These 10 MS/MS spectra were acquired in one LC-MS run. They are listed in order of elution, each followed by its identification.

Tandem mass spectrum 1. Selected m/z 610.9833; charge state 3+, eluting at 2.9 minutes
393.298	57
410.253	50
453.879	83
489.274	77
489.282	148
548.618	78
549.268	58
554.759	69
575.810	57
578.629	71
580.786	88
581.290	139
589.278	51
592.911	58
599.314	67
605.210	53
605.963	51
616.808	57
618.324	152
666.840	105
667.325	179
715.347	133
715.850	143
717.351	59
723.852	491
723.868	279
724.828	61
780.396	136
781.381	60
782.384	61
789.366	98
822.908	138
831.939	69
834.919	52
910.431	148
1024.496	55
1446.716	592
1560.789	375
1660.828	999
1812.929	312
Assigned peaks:
y4	489.274
y5 +E	618.324
y6 +Y	781.381
y7 +E	910.431
y9²⁺ +HI	580.786
y11²⁺ +TA	666.840
y12 +N	1446.716
y12²⁺	723.852
y13²⁺ +I	780.396
y14 +T	1660.828
y12-NH3²⁺	715.347
y12-NH3²⁺ isotope	715.850
Suggested sequence: GITINTAHIEYETVNR 99%

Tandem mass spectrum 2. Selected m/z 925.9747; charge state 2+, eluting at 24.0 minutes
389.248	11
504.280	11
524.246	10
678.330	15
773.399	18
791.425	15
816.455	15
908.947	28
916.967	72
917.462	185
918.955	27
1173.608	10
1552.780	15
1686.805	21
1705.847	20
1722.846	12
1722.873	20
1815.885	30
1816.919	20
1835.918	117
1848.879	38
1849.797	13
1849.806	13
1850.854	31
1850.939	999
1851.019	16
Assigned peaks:
y3 +NKK	389.248
y4 +D	504.280
y7 +VNV	816.455
y10 +LED	1173.608
y13 +NQH	1552.780
y15 +GI	1722.873
b6	678.330
y15-NH3	1705.847
b5-NH3	524.246
b7-H2O	773.399
b15-H2O	1686.805
prec-H2O²⁺	916.967
prec-NH3²⁺	917.462
prec	1850.939
Suggested sequence: QGINQHLEDVNVDNKK 90%

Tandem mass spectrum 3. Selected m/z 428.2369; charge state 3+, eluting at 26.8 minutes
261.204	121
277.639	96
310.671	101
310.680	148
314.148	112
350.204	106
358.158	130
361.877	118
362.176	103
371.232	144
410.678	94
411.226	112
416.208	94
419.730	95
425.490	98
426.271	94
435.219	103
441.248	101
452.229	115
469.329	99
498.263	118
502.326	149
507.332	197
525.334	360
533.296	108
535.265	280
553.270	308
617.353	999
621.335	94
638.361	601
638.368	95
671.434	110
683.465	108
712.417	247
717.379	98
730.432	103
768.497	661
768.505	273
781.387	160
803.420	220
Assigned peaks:
y4	502.326
y5 +D	617.353
y6 +I	730.432
b4	452.229
b5 +T	553.270
b7 +ID	781.387
y3-H2O	371.232
y6-H2O	712.417
b5-H2O	535.265
Suggested sequence: HGKETIDLEIK 90%

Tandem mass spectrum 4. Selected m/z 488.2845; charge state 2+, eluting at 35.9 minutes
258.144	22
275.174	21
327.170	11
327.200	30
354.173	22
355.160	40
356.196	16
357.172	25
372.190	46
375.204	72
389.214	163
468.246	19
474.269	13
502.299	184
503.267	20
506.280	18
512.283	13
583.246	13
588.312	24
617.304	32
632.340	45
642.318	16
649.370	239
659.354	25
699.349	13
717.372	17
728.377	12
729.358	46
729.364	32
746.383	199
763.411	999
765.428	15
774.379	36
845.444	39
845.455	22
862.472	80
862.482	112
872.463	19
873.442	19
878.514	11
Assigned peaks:
y2 +QK	275.174
y3 +N	389.214
y4 +L	502.299
y5 +F	649.370
y6 +N	763.411
y7 +V	862.482
b3 +LVN	327.200
b4 +F	474.269
y2-NH3	258.144
y3-NH3	372.190
y5-NH3	632.340
y6-NH3	746.383
y7-NH3	845.455
internal LNQ	356.196
internal NFL	375.204
Suggested sequence: LVNFLNQK 99%

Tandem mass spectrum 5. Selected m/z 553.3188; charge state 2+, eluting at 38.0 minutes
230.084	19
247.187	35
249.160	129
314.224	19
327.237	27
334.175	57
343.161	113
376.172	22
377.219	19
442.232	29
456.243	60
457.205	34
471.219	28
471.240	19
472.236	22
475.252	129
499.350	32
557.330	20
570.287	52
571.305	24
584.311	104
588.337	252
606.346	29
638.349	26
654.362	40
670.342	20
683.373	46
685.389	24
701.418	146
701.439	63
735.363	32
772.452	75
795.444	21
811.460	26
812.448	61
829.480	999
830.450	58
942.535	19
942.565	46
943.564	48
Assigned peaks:
y4	475.252
y5 +I	588.337
y6 +I	701.418
y7 +A	772.452
y8 +G	829.480
y9 +I	942.565
b3 +YIG	334.175
y5-NH3	571.305
y8-NH3	812.448
a2	249.160
internal IND	343.161
internal INDV	442.232
internal IIND	456.243
y9 isotope	943.564
Suggested sequence: YIGAIINDVK 99%

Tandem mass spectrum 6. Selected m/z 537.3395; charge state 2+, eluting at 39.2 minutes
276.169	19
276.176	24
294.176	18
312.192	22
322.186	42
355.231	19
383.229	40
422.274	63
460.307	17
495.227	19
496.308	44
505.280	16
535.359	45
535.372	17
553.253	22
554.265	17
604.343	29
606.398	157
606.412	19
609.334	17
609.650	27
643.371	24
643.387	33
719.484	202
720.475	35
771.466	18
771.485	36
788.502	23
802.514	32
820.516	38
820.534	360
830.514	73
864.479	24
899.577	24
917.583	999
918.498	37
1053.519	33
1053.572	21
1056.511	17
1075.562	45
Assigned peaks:
y3 +FKK	422.274
y4 +I	535.359
y5 +A	606.398
y6 +L	719.484
y7 +T	820.534
y8 +P	917.583
y7-H2O	802.514
y8-H2O	899.577
internal FK	276.169
internal PTL	312.192
internal PTLA	383.229
Suggested sequence: GVPTLAIFKK 99%

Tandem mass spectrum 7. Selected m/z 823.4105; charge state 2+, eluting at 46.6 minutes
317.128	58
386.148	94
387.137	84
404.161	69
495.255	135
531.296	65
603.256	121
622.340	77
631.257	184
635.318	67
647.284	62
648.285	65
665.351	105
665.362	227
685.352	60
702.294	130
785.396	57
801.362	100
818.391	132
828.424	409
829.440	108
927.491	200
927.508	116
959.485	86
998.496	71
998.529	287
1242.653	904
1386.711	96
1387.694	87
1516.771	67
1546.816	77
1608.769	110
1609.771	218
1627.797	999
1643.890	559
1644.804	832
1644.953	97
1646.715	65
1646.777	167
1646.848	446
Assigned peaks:
y4	495.255
y6 +GI	665.362
y7 +Y	828.424
y8 +V	927.491
y9 +A	998.529
y11 +PF	1242.653
y12²⁺ +S	665.351
y13 +G	1386.711
b3 +QMG	317.128
b4 +S	404.161
b6 +PF	648.285
b8 +AV	818.391
y13-NH3²⁺	685.352
b4-H2O	386.148
b4-NH3	387.137
b6-NH3	631.257
b7-NH3	702.294
b8-NH3	801.362
internal PFAVYG	635.318
Suggested sequence: QMGSPFAVYGIYNAK 99%

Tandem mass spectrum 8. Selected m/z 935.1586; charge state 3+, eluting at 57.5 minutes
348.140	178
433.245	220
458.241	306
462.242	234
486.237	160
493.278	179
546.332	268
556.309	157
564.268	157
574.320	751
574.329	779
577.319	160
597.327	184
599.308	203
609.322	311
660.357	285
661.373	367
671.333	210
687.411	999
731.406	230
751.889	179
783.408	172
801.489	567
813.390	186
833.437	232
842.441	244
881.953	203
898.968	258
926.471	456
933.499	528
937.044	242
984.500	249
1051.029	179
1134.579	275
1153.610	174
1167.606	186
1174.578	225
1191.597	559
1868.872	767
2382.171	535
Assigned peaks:
y6	660.357
y7 +A	731.406
y9 +TT	933.499
y11 +NS	1134.579
y12 +G	1191.597
b5	574.320
b6 +L	687.411
y9-H2O²⁺	458.241
y12-NH3	1174.578
b5-H2O	556.309
a5	546.332
Suggested sequence: FAEILLINAEAANELGNSTTAATNLNK 90%

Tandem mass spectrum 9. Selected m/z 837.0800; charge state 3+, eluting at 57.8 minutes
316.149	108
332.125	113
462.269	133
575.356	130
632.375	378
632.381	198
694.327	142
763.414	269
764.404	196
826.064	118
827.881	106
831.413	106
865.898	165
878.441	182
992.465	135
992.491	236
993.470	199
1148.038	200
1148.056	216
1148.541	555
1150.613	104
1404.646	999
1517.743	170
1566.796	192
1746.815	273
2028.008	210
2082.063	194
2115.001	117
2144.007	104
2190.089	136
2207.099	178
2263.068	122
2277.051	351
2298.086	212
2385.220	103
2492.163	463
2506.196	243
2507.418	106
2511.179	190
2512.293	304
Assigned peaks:
y4	462.269
y5 +L	575.356
y6 +G	632.375
y7 +M	763.414
y8 +D	878.441
y9 +N	992.491
y20²⁺	1148.038
b12	1404.646
b13 +L	1517.743
b15 +ND	1746.815
y18-NH3²⁺	993.470
y19-NH3	2115.001
y20-H2O	2277.051
b19-NH3	2144.007
prec-NH3³⁺	831.413
Suggested sequence: TIYEDAHIFAENLNDMGLLSSR 90%

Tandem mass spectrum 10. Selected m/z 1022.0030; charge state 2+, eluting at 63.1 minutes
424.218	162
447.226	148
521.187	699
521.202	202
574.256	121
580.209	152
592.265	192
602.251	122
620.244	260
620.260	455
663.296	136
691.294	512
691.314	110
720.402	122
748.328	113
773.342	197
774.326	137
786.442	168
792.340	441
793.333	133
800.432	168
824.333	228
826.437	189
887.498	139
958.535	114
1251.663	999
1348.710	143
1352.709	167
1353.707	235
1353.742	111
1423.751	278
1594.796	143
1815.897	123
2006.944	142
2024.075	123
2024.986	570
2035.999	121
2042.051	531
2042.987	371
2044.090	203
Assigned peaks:
y3 +NYK	424.218
y10	1251.663
y11 +T	1352.709
y12 +A	1423.751
y14²⁺ +EV	826.437
b4	521.187
b5 +V	620.260
b6 +A	691.294
b7 +T	792.340
b5-H2O	602.251
b7-H2O	774.326
a5	592.265
a6	663.296
prec	2042.987
y11 isotope	1353.707
Suggested sequence: DFEEVATPEFDLLLNYK 90%

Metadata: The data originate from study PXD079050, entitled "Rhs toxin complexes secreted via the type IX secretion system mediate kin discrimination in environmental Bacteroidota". This one is from Chryseobacterium nematophagum. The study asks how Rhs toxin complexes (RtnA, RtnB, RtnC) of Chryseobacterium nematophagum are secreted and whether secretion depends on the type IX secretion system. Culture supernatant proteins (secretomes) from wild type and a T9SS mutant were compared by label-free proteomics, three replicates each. Experimental condition: material: culture supernatant (secreted proteins); time: overnight culture; extract: TCA precipitation. Cleavage enzyme: trypsin. Instrument of acquisition: timsTOF HT.